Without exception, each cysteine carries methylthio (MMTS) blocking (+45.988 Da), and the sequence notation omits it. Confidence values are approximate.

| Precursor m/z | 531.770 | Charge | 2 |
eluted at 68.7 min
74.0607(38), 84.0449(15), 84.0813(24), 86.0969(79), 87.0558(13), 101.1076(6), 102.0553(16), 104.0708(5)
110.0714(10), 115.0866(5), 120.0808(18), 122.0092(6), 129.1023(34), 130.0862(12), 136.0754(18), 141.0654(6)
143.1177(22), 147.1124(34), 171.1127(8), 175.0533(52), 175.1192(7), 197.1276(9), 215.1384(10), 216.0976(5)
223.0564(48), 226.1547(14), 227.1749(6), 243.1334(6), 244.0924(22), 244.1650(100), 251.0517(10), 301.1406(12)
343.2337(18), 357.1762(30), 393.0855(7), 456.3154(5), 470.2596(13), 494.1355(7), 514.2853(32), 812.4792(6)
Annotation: 147.11 [y(1)], 244.17 [y(2)], 343.23 [y(3)], 456.32 [y(4)], 812.48 [y(7)], 251.05 [b(2)], 494.14 [b(4)], 129.10 [y(1)-H2O], 130.09 [y(1)-NH3], 226.15 [y(2)-H2O], 74.06 [a(1)], 223.06 [a(2)], 197.13 [int(VP)], 215.14 [int(EI-CO)], 216.10 [int(NE-CO)], 227.17 [int(II)], 243.13 [int(EI)], 244.09 [int(NE)], 357.18 [int(NEI)], 393.09 [int(CNE)], 470.26 [int(NEII)], 84.04 [immonium E-H2O], 84.08 [immonium K-NH3], 86.10 [immonium L/I], 87.06 [immonium N], 101.11 [immonium K], 102.06 [immonium E]
Putative peptide: TCNEIIVPK, probability 99%
Modified residues: only the fixed ones; Molecular formula: C45H79N11O14S2; Calculated mass: 1061.5249 Da; Cleavages seen: 6 of 8; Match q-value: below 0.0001; Taxon: Homo sapiens

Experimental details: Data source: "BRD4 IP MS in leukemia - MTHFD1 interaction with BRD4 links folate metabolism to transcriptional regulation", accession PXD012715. organism=Homo sapiens. Sample conditions: material: nuclear extract of leukemia cells; extract: BRD4 immunopurification, on-bead digest. The protease here was trypsin. Data were collected with HCD fragmentation on Q Exactive.